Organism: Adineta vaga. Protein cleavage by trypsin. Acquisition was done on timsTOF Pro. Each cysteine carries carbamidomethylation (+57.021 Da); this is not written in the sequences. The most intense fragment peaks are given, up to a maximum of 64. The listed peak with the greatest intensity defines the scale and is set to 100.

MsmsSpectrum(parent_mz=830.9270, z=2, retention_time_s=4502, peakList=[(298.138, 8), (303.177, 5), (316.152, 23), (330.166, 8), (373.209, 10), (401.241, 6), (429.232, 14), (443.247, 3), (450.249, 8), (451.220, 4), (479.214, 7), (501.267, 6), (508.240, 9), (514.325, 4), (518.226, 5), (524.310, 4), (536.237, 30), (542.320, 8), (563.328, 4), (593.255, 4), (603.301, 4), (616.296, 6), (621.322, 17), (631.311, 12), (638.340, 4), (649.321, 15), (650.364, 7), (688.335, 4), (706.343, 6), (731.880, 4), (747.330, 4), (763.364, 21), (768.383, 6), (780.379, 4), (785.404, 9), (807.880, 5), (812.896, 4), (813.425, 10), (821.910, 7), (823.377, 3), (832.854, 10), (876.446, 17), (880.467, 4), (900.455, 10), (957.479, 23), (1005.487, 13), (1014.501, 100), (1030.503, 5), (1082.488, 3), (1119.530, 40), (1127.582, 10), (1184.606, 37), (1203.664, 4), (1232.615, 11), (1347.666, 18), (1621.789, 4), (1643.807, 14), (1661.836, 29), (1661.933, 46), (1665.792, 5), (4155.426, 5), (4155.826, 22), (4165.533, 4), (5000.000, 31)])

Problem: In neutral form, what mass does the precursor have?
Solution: 1659.839 Da = 2 × (m/z − 1.00728).

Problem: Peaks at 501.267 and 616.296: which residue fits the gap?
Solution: The step is 115.029; aspartate (D) has residue mass 115.027 and matches it.

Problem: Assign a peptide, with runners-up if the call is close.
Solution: VSELINELFDQPEK
Chance of being right: 99%

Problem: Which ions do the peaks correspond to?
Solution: 298.138 [b_3-H2O+]; 316.152 [b_3+]; 330.166 [internal SEL]; 373.209 [y_3+]; 401.241 [a_4+]; 429.232 [b_4+]; 443.247 [internal SELI]; 501.267 [y_4+]; 514.325 [a_5+]; 524.310 [b_5-H2O+]; 542.320 [b_5+]; 616.296 [y_5+]; 763.364 [y_6+]; 768.383 [b_7-NH3+]; 785.404 [b_7+]; 876.446 [y_7+]; 1005.487 [y_8+]; 1119.530 [y_9+]; 1232.615 [y_10+]
Another precursor seems to contribute: SDLYGLGGSYSLFAGR (2+), giving 303.177 [y_3+]; 450.249 [y_4+]; 479.214 [b_4+]; 536.237 [b_5+]; 563.328 [y_5+]; 649.321 [b_6+]; 650.364 [y_6+]; 706.343 [b_7+]; 813.425 [y_7+]; 900.455 [y_8+]; 957.479 [y_9+]; 1014.501 [y_10+]; 1127.582 [y_11+]; 1184.606 [y_12+]; 1347.666 [y_13+]